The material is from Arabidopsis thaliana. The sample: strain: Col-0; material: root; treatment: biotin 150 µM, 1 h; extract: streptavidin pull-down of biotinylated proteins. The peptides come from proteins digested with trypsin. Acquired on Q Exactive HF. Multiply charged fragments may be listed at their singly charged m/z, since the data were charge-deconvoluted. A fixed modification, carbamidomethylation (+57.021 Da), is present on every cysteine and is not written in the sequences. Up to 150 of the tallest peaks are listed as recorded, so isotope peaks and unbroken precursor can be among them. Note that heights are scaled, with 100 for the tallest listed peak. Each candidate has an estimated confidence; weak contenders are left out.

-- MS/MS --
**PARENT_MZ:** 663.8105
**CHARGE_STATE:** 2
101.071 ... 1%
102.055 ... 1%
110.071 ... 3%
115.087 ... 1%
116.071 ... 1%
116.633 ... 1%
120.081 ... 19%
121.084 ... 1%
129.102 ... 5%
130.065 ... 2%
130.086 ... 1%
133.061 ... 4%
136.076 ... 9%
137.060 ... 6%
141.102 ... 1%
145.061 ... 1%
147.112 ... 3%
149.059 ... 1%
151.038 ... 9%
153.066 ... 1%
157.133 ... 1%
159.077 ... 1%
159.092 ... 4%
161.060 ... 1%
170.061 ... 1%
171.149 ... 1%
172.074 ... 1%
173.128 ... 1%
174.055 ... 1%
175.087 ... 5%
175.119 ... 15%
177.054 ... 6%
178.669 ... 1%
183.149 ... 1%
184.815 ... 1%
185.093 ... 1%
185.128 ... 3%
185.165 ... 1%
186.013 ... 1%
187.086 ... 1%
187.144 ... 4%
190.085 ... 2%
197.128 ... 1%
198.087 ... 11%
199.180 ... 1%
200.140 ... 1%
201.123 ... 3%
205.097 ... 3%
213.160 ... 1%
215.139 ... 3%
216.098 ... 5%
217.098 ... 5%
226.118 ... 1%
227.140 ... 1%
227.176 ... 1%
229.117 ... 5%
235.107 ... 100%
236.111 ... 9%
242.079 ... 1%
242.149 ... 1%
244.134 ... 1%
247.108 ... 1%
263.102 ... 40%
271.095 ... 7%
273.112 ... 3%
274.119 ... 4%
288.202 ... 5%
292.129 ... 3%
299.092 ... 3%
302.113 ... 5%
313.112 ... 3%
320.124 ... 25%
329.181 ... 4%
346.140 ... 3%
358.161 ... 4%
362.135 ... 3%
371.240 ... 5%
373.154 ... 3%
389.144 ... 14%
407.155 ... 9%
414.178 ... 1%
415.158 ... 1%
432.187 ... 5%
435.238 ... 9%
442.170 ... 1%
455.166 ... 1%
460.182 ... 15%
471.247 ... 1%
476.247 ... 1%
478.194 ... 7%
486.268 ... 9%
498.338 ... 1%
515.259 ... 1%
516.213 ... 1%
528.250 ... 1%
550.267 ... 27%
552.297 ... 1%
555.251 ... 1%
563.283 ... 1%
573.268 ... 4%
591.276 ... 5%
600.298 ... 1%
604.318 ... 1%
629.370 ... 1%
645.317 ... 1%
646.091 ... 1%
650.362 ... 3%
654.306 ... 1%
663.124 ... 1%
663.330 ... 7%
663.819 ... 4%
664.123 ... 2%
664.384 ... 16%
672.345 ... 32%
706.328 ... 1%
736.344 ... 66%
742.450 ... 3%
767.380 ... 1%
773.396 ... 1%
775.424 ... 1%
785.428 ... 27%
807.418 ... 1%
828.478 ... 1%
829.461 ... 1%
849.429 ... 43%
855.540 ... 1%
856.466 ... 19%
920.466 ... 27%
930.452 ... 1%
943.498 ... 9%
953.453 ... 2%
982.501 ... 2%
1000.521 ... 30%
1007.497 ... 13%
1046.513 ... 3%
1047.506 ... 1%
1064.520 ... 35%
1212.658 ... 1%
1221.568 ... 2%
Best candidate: DFGSALWDM(ox)IR (confident, 99%)
Modifications: oxidation on M9
Elemental formula: C59H87N15O18S
Backbone bonds with an ion: 9 of 10
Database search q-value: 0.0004
Order not shown by the fragments: D1-F2
Peaks accounted for:
- 235.107: a2
- 736.344: y5
- 849.429: y6
- 263.102: b2
- 1064.520: y9
- 672.345: y5-CH4SO
- 1000.521: y9-CH4SO
- 920.466: y7
- 550.267: y4
- 785.428: y6-CH4SO
- 320.124: b3
- 120.081: immonium F
- 856.466: y7-CH4SO
- 460.182: b5-H2O
- 175.119: y1
- 389.144: b4-H2O
- 1007.497: y8
- 198.087: internal-GSA-H2O
- 486.268: y4-CH4SO
- 435.238: y3
- 943.498: y8-CH4SO
- 407.155: b4
- 236.111: a2 iso1
- 478.194: b5
- 216.098: internal-GSA
- 371.240: y3-CH4SO
- 591.276: b6
- 302.113: b3-H2O
- 288.202: y2
- 159.092: immonium W
- 573.268: b6-H2O
- 329.181: internal-GSAL
- 205.097: internal-FG
- 1046.513: y9-H2O
- 292.129: a3
- 185.128: internal-AL
- 145.061: internal-GS
- 157.133: internal-AL-CO
- 159.077: internal-SA
- 121.084: immonium F iso1
- 563.283: a6